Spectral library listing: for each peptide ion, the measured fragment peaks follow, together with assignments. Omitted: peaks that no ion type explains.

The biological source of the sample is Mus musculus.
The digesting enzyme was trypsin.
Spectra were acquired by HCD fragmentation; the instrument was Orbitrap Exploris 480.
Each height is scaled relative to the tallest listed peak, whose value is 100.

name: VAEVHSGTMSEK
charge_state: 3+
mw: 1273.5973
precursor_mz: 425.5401
- 110.071   100 H immonium
- 129.102   89 y1-H2O+
- 739.327   46 y7+
- 147.113   44 y1+
- 143.118   39 a2+
- 130.086   33 y1-NH3+
- 438.697   31 y8++
- 876.389   25 y8+
- 201.088   24 int. AE
- 429.690   17 y8-H2O++
- 652.297   14 y6+
- 171.113   14 b2+
- 363.185   12 y3+
- 173.092   11 y3-H2O++
- 258.143   11 y2-H2O+
- 437.215   10 int. AEVH
- 543.747   10 y10-H2O++
- 225.099   8 int. HS
- 488.235   8 y9++
- 237.134   8 int. VH
- 479.229   8 y9-H2O++
- 419.859   7 prec-NH3+++
- 721.319   7 y7-H2O+
- 276.158   7 y2+
- 552.760   6 y10++
Conf.: firm

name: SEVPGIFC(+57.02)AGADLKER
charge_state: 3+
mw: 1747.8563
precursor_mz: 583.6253
- 217.081   100 b2+
- 120.081   63 F immonium
- 189.087   55 a2+
- 175.119   55 y1+
- 1019.493   42 y9+
- 788.425   39 y7+
- 859.466   38 y8+
- 1166.560   33 y10+
- 268.166   29 int. PGI
- 717.364   26 y13++
- 545.344   21 y4+
- 478.578   13 y13+++
- 510.253   12 y9++
- 432.259   12 y3+
- 660.373   11 y5+
- 668.842   10 y12++
- 133.043   10 C(cam) immonium
- 415.236   9 y3-NH3+
Conf.: firm

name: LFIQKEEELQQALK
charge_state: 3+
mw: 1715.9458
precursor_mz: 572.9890
- 120.081   100 F immonium
- 233.165   61 a2+
- 129.102   48 y1-H2O+
- 147.113   31 y1+
- 261.159   20 b2+
- 1087.564   18 y9+
- 130.086   18 y1-NH3+
- 1215.662   16 y10+
- 260.197   16 y2+
- 663.853   15 y11-NH3++
- 958.520   13 y8+
- 663.357   13 y11-H2O++
- 331.235   13 y3+
- 608.334   12 y10++
- 700.444   9 y6+
- 587.355   9 y5+
- 1069.556   8 y9-H2O+
- 570.326   8 y5-NH3+
- 829.479   7 y7+
- 459.296   6 y4+
Conf.: firm

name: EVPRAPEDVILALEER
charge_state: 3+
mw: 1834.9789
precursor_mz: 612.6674
- 730.409   100 y6+
- 617.325   88 y5+
- 894.430   87 b8+
- 993.499   60 b9+
- 201.123   52 a2+
- 175.119   50 y1+
- 804.442   49 y14++
- 546.287   37 y4+
- 304.161   35 y2+
- 843.502   24 y7+
- 876.417   23 b8-H2O+
- 1106.579   18 b10+
- 229.118   15 b2+
Conf.: firm

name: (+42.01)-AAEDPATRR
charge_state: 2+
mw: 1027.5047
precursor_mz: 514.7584
- 300.682   100 y5++
- 583.331   14 y5-NH3+
- 175.119   10 y1+
- 292.169   8 y5-NH3++
- 185.092   7 b2+
- 600.358   7 y5+
- 358.195   5 y6++
- 201.087   5 int. AE
- 316.114   5 int. AED
- 698.357   4 y6-NH3+
- 458.235   4 y8++
- 112.087   3 R-NH3 immonium
- 426.246   3 int. PATR
- 157.109   3 y1-H2O+
- 486.277   3 y4-NH3+
- 291.676   2 y5-H2O++
- 827.398   2 y7-NH3+
- 505.753   2 prec-H2O++
- 854.401   2 b8+
- 503.304   2 y4+
- 114.055   2 b1+
- 898.437   2 y8-NH3+
- 415.241   2 y3-NH3+
- 173.092   2 int. AT
- 314.136   2 b3+
- 715.388   2 y6+
- 349.684   1 y6-NH3++
- 422.717   1 y7++
- 432.269   1 y3+
- 245.076   1 int. ED
Conf.: firm